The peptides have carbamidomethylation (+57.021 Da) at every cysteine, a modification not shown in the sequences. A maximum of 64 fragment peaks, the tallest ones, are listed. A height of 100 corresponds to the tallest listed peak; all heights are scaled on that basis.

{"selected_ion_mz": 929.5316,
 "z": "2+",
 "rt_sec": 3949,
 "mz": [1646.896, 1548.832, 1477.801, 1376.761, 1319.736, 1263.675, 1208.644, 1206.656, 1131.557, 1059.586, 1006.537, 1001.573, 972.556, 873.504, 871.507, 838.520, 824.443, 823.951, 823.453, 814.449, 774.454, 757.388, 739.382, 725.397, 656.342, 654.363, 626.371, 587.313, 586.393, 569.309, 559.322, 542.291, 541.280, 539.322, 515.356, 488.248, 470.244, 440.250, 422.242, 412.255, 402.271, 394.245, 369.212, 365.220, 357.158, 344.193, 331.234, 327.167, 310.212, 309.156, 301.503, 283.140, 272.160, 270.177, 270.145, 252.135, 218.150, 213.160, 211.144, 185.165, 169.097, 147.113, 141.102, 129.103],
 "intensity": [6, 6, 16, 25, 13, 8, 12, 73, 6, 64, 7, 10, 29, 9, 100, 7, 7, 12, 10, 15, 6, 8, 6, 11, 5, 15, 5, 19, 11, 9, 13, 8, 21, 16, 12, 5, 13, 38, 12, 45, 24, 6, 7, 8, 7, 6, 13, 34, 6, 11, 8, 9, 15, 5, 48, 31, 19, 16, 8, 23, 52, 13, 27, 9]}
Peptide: VLPATGLFSTPGMALALAK [0.99]
Formula: C86H144N20O23S; Calculated monoisotopic mass: 1857.0434 Da; Bonds covered: 16 of 18; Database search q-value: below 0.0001; Observed mass: 1857.049 Da; Residues the ladder does not order: V1-L2, G12-M13
Marked peaks:
* 147.11 = y1 +K
* 218.15 = y2 +A
* 331.23 = y3 +L
* 402.27 = y4 +A
* 515.36 = y5 +L
* 586.39 = y6 +A
* 774.45 = y8 +GM
* 871.51 = y9 +P
* 972.56 = y10 +T
* 1059.59 = y11 +S
* 1206.66 = y12 +F
* 1319.74 = y13 +L
* 1376.76 = y14 +G
* 1477.80 = y15 +T
* 823.45 = y17(2+) +PA
* 213.16 = b2 +VL
* 310.21 = b3 +P
* 539.32 = b6 +ATG
* 129.10 = y1-H2O
* 814.45 = y17-H2O(2+)
* 185.17 = a2
* 141.10 = int PA-CO
* 169.10 = int PA
* 211.14 = int LP
* 252.14 = int PAT-H2O
* 270.15 = int PAT
* 272.16 = int TGL
* 327.17 = int PATG
* 357.16 = int PGMA
* 440.25 = int PATGL
* 470.24 = int PGMAL
* 541.28 = int PGMALA
* 823.95 = y17(2+)+i

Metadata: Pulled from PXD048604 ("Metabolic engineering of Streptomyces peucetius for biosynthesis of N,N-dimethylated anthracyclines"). Source organism: Streptomyces peucetius subsp. caesius. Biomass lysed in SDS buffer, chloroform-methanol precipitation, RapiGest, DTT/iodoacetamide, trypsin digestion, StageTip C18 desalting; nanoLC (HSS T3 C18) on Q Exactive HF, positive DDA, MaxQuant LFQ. Peptides were produced with trypsin as the protease. Instrument = Q Exactive HF; fragmentation = HCD.